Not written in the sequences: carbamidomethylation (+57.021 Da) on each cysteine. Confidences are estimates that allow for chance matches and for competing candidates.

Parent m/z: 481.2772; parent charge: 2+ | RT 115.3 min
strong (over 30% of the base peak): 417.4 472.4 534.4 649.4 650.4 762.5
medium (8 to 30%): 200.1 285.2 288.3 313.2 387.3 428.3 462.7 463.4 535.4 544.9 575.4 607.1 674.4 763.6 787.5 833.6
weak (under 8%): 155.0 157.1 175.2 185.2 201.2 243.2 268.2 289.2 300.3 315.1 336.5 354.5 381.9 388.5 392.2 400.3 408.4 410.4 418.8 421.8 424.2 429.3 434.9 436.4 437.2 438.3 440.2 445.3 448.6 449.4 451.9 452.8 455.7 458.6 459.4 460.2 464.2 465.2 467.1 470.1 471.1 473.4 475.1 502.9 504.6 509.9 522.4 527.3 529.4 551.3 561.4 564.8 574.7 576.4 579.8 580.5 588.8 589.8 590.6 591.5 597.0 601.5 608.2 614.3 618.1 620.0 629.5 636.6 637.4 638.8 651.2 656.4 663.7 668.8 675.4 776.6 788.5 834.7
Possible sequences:
  GAALDFVLR, 0.99
Calculated mass: 960.5393 Da; Observed mass: 960.540 Da; Cleavage: one end was not made by the enzyme
Marked peaks: y1-H2O 157.1 | y1 175.2 | b3 200.1 | a4 285.2 | y2 288.3 | b4 313.2 | y3 387.3 | y7 2+ 417.4 | b5 428.3 | b5 isotope 429.3 | p-H2O 2+ 472.4 | y4 534.4 | y4 isotope 535.4 | b6 575.4 | b6 isotope 576.4 | y5 649.4 | y5 isotope 650.4 | b7-H2O 656.4 | b7 674.4 | b7 isotope 675.4 | y6 762.5 | y6 isotope 763.6 | b8 787.5 | b8 isotope 788.5 | y7 833.6 | y7 isotope 834.7

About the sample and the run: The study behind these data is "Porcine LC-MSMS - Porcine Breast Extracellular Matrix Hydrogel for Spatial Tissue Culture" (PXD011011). The sample was sourced from Sus scrofa domesticus. Proteomic characterisation of the extracellular matrix extracted from decellularised porcine breast fatty tissue, used to make hydrogels and porous scaffolds for spatial culture of human breast cells. Decellularisation with detergents (conventional method versus a modified method) was followed by protein extraction with a urea/thiourea gradient and LC-MS/MS identification. Conditions of this sample: material: decellularized breast fatty tissue extracellular matrix. Digestion of the proteins employed trypsin. The peptides were measured on LTQ Orbitrap Elite. MS2 resolution: low (0.5 m/z tolerance).